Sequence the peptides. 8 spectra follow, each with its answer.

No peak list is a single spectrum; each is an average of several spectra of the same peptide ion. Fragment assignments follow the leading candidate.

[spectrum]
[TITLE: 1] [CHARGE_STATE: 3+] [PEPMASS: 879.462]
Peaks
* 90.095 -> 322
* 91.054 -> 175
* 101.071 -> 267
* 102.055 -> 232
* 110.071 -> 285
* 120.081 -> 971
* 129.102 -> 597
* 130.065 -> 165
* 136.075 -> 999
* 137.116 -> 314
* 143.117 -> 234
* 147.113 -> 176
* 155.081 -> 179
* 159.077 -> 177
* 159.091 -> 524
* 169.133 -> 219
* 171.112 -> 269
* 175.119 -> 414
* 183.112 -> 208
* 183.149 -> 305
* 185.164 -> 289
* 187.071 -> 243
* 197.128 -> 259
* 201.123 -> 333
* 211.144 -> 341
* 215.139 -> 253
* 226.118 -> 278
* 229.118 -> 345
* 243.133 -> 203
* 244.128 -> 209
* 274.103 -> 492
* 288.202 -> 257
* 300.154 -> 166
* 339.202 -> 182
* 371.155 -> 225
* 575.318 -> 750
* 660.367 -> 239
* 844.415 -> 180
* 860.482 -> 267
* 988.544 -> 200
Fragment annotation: y1 = 175.119, y6 = 660.367, y8 = 860.482, y9 = 988.544, b2 = 244.128, b8 = 844.415, b2-H2O = 226.118, imm. Q = 101.071, imm. E = 102.055, imm. Y = 136.075, imm. W = 159.091
Candidate peptides: {"KDPSGPYVWITYAAVQSLATALER": "high"}
Elemental formula: C121H186N30O36
Monoisotopic mass: 2635.3646 Da
Matched intensity: 30%
Protein match: Leucine-specific-binding protein (livK, P04816)
Location: 293-316
Residues the ladder does not order: K1-D2, P3-V8, W9-V15, S17-L18, A19-E23

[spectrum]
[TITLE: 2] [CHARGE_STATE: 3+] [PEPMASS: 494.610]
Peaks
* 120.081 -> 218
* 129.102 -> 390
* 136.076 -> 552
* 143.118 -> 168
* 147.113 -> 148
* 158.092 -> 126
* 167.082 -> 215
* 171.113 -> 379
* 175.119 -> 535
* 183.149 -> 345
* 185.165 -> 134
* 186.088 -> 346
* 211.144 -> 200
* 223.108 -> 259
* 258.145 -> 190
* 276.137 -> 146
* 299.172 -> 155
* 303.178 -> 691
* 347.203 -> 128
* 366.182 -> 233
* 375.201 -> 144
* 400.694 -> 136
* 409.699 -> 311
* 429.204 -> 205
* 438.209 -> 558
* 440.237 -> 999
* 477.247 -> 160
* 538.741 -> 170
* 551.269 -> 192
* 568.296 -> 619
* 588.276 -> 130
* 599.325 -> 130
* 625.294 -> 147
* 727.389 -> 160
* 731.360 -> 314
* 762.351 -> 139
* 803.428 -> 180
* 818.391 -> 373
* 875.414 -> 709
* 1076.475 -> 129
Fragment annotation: y1 = 147.113, y5 = 477.247, y7 = 727.389, b2 = 171.113, b3 = 299.172, y1-H2O = 129.102, a2 = 143.118
Candidate peptides: {"IGQILETHLGMAAK": "high"}
Elemental formula: C65H112N18O19S
Monoisotopic mass: 1480.8072 Da
Matched intensity: 14%
Protein match: DNA-directed RNA polymerase subunit beta (rpoB, P0A8V2)
Location: 1109-1122
Residues the ladder does not order: I1-G2, I4-T7, H8-L9, G10-A13

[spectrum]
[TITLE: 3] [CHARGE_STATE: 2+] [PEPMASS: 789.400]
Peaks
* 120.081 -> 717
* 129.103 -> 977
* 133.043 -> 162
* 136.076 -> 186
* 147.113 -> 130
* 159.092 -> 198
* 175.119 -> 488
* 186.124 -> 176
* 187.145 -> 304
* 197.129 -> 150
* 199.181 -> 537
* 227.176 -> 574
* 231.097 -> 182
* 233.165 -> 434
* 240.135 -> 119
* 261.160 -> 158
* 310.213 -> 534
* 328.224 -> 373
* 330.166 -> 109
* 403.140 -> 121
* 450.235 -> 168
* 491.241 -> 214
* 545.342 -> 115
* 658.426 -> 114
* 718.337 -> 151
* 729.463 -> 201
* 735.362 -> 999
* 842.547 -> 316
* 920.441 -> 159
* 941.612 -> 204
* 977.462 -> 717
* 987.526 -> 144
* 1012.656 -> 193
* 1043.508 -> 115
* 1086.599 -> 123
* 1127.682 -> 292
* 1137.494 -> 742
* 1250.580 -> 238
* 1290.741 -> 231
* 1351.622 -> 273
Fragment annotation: y1 = 175.119, y4 = 491.241, y6 = 735.362, y8 = 920.441, y9 = 977.462, y10 = 1137.494, y11 = 1250.580, y12 = 1351.622, b2 = 227.176, b3 = 328.224, y6-NH3 = 718.337, b3-H2O = 310.213, a2 = 199.181, internal C[Carbamidomethyl]GGQ = 403.140, imm. F = 120.081, imm. C(cam) = 133.043
Candidate peptides: {"ILTLC[Carbamidomethyl]GGQPFGMQR": "very high"}
Elemental formula: C68H112N20O19S2
Monoisotopic mass: 1576.7854 Da
Matched intensity: 57%
Protein match: ATP-dependent RNA helicase DbpA (dbpA, P21693)
Location: 103-116
Residues the ladder does not order: G7-Q8, P9-F10, G11-Q13

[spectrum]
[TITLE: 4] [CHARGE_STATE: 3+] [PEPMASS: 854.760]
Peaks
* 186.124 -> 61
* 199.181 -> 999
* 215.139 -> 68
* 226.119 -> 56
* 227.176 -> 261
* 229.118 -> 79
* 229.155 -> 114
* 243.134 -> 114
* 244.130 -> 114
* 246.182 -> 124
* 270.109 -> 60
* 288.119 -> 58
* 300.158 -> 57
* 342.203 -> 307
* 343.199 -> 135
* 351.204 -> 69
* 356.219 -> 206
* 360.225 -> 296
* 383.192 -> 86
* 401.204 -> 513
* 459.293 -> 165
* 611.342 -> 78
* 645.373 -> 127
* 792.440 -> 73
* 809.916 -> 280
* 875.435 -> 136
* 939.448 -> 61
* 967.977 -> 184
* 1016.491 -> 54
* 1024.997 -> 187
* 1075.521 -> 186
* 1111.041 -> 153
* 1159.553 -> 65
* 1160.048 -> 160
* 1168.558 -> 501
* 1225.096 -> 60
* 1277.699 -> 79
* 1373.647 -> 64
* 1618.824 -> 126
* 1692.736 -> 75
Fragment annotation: y2 = 246.182, y3 = 360.225, y4 = 459.293, y5 = 645.373, y6 = 792.440, y10 = 1277.699, y13 = 1618.824, y13 2+ = 809.916, y14 2+ = 875.435, y16 2+ = 967.977, y17 2+ = 1024.997, y18 2+ = 1075.521, y19 2+ = 1111.041, y20 2+ = 1168.558, y21 2+ = 1225.096, b2 = 227.176, b3 = 342.203, y2-NH3 = 229.155, y3-NH3 = 343.199, y17-NH3 2+ = 1016.491, y20-H2O 2+ = 1159.553, y20-NH3 2+ = 1160.048, a2 = 199.181, internal ID = 229.118, internal DAT-H2O = 270.109, internal DAT = 288.119, internal IDA = 300.158, internal IDAT = 401.204
Candidate peptides: {"IIDATNGQMPEDRESLFWVNVK": "very high"}
Elemental formula: C113H176N30O36S
Monoisotopic mass: 2561.2584 Da
Matched intensity: 84%
Residues the ladder does not order: G7-Q8, P10-D12, R13-L16, V21-K22

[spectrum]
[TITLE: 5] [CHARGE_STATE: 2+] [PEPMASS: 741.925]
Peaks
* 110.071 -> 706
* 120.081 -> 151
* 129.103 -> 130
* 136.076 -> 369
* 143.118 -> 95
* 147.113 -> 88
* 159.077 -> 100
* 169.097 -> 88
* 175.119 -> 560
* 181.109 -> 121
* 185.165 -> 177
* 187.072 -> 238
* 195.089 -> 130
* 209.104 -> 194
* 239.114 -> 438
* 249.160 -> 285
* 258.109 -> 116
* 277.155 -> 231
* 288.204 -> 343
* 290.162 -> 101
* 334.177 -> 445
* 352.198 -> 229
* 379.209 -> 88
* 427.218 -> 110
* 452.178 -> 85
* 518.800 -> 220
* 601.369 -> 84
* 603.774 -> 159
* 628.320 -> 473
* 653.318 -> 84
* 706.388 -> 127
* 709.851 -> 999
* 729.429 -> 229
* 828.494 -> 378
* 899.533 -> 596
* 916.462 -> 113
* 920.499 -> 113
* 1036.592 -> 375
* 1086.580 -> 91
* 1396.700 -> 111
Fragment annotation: y1 = 175.119, y5 = 601.369, y6 = 729.429, y7 = 828.494, y8 = 899.533, y9 = 1036.592, y9 2+ = 518.800, b2 = 277.155, b3 = 334.177, a2 = 249.160, internal HA-CO = 181.109, internal HA = 209.104, internal GIHA = 379.209, imm. H = 110.071, imm. Y = 136.076
Candidate peptides: {"IYGIHAVQALLER": "very high"}
Elemental formula: C68H111N19O18
Monoisotopic mass: 1481.8354 Da
Matched intensity: 50%
Protein match: 23S rRNA (guanosine-2'-O-)-methyltransferase RlmB (rlmB, P63177)
Location: 5-17
Residues the ladder does not order: I1-Y2, A9-E12

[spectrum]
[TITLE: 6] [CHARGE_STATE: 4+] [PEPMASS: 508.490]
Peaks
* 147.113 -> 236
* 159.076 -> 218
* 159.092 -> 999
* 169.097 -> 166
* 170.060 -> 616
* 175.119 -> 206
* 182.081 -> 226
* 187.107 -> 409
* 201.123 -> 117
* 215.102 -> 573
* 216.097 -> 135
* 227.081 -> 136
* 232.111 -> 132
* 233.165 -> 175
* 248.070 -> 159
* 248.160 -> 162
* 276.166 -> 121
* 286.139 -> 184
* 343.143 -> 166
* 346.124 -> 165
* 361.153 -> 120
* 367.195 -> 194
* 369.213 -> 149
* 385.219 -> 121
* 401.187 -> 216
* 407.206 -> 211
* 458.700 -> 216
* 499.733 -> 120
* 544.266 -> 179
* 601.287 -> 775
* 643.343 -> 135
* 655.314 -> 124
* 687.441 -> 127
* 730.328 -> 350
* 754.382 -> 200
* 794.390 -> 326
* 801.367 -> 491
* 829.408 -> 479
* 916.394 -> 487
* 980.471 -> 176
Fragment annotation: y1 = 147.113, y2 = 248.160, y3 = 385.219, y7 = 794.390, y8 = 980.471, b2 = 201.123, b3 = 361.153, b3-H2O = 343.143, internal TED = 346.124, internal DVW = 401.187, imm. W = 159.092
Candidate peptides: {"ISC[Carbamidomethyl]VFTEDVWSANHHTK": "high"}
Elemental formula: C89H131N25O28S
Monoisotopic mass: 2029.9316 Da
Matched intensity: 27%
Residues the ladder does not order: I1-S2, V4-V9, S11-H14

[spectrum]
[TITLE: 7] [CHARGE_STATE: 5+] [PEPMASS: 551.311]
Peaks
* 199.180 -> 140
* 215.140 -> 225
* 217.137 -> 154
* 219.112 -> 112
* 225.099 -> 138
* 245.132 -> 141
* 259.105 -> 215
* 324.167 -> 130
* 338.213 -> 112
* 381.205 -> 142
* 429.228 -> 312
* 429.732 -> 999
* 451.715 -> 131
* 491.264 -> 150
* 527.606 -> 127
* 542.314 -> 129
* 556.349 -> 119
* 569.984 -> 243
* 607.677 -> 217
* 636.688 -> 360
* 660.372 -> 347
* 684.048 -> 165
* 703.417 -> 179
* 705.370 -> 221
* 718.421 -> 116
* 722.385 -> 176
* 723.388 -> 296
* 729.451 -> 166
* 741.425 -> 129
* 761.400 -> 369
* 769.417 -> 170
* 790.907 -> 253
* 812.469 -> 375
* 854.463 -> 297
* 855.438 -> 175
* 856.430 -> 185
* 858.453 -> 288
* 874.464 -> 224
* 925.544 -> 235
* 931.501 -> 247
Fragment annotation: y6 = 761.400, y6 2+ = 381.205, y8 = 931.501, y13 2+ = 705.370, y14 2+ = 769.417, y16 2+ = 854.463, y16 3+ = 569.984, y17 3+ = 607.677, y18 3+ = 636.688, y20 3+ = 684.048, b6 = 556.349, b7 = 703.417, y7-NH3 2+ = 429.228, internal LT = 215.140, internal FA = 219.112
Candidate peptides: {"IAKAATFAASLGLKVNAGHGLTYHNVK": "high"}
Elemental formula: C125H202N36O34
Monoisotopic mass: 2751.5184 Da
Matched intensity: 38%
Protein match: Pyridoxine 5'-phosphate synthase (pdxJ, P0A794)
Location: 175-201
Residues the ladder does not order: I1-T6, G12-L13, V15-H19, G20-L21, T22-K27

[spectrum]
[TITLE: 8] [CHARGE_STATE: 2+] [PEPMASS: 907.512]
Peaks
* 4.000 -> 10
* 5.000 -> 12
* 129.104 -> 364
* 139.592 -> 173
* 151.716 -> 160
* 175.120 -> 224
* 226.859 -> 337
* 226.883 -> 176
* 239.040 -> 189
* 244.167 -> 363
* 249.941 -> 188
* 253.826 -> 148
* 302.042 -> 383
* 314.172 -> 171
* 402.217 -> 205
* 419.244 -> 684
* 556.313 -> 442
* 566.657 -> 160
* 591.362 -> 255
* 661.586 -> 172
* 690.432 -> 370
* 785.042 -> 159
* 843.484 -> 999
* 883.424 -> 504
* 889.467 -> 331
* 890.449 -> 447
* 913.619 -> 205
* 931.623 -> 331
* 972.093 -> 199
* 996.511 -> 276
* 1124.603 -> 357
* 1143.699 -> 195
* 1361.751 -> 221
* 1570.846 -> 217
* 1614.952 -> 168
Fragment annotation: y2 = 244.167, y5 = 556.313, y8 = 883.424, y9 = 996.511, y10 = 1124.603, b5 = 591.362, b6 = 690.432, b8 = 931.623, b10 = 1143.699, b14 = 1570.846, y1-H2O = 129.104, b8-H2O = 913.619
Candidate peptides: {"IIQVHVKIPDDSPQPK": "high"}
Elemental formula: C82H136N22O24
Monoisotopic mass: 1813.0098 Da
Matched intensity: 40%
Protein match: Magnesium and cobalt efflux protein CorC (corC, P0AE78)
Location: 274-289
Residues the ladder does not order: I1-H5, P9-D10, S12-Q14, P15-K16

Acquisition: Sample from Escherichia coli. Fragmentation by HCD.